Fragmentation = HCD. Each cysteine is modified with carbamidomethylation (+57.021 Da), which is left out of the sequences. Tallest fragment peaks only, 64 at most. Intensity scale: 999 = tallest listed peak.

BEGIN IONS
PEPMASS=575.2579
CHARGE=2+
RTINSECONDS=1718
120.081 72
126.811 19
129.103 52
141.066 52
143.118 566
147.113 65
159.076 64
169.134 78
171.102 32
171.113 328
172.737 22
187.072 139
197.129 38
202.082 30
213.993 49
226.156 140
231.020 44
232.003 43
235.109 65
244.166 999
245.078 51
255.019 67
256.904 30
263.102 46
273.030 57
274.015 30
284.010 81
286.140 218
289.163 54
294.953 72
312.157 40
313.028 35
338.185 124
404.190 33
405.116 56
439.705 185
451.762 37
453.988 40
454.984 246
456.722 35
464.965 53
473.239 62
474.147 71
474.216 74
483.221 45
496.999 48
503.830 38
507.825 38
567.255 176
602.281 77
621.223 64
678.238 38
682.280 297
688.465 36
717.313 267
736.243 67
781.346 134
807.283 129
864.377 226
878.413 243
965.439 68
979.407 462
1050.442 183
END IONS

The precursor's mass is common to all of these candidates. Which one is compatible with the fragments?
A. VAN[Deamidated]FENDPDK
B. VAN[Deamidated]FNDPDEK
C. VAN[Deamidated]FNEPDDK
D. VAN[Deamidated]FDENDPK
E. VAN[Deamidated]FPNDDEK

D
A count of matched b and y ions gives 8 for A, 7 for B, 8 for C, 10 for D and 7 for E.

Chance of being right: 99%
Annotated peaks:
* 120.081 = imm(F)
* 129.103 = y1-H2O
* 143.118 = a2
* 147.113 = y1
* 159.076 = AN[Deamidated]-CO internal
* 171.113 = b2
* 187.072 = AN[Deamidated] internal
* 226.156 = y2-H2O
* 235.109 = N[Deamidated]F-CO internal
* 244.166 = y2
* 245.078 = DE internal
* 263.102 = N[Deamidated]F internal
* 286.140 = b3
* 473.239 = y4
* 474.147 = DEND internal
* 602.281 = y5
* 717.313 = y6
* 864.377 = y7
* 979.407 = y8
* 1050.442 = y9